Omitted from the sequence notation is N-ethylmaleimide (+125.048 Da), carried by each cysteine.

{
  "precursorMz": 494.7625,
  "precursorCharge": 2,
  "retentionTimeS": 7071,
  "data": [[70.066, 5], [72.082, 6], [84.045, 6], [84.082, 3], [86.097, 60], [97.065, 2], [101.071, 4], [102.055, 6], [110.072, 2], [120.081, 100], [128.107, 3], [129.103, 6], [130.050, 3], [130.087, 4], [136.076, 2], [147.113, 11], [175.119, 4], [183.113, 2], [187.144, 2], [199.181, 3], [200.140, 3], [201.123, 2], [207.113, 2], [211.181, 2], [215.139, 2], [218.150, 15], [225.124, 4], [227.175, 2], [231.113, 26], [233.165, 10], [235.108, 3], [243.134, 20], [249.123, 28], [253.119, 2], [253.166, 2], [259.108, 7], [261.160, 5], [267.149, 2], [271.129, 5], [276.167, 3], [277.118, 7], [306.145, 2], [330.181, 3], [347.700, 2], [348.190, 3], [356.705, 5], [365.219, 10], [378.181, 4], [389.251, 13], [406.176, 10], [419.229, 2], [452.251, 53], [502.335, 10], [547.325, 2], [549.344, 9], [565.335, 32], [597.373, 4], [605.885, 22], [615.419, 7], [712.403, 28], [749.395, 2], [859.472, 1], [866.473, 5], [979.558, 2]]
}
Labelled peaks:
y1 +K	147.113
y2 +A	218.150
y3 +F	365.219
y4 +S	452.251
y5 +L	565.335
y6 +F	712.403
y6^2+	356.705
y7 +F	859.472
b2 +EF	277.118
y1-18	129.103
y1-17	130.087
y2-18	200.140
y2-17	201.123
y3-17	348.190
y5-18	547.325
y6-18^2+	347.700
b2-18	259.108
b3-18	406.176
a1	102.055
a2	249.123
SF-28 internal	207.113
FL-28 internal	233.165
SF internal	235.108
FL internal	261.160
SFA internal	306.145
LSFA internal	419.229
E-18 immonium	84.045
K-17 immonium	84.082
L/I immonium	86.097
F immonium	120.081
Ranked matches: {"EFFLSFAK": "confident"}
Mass error: +3.9 ppm | Bond coverage: 7 of 7 | Source protein: Brahma-associated protein of 60 kDa (Bap60, Q9VYG2) | Protein positions: 439-446 | Species: Drosophila melanogaster

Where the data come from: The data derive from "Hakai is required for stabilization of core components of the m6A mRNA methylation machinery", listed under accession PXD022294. The sample is from Drosophila melanogaster. Sample conditions: strain: S2R+; material: cells; silac mix: Hakai knockdown (heavy) vs lacZ control knockdown (light), forward. For digestion, trypsin was used. Spectra were acquired by HCD fragmentation; the instrument was Q Exactive Plus.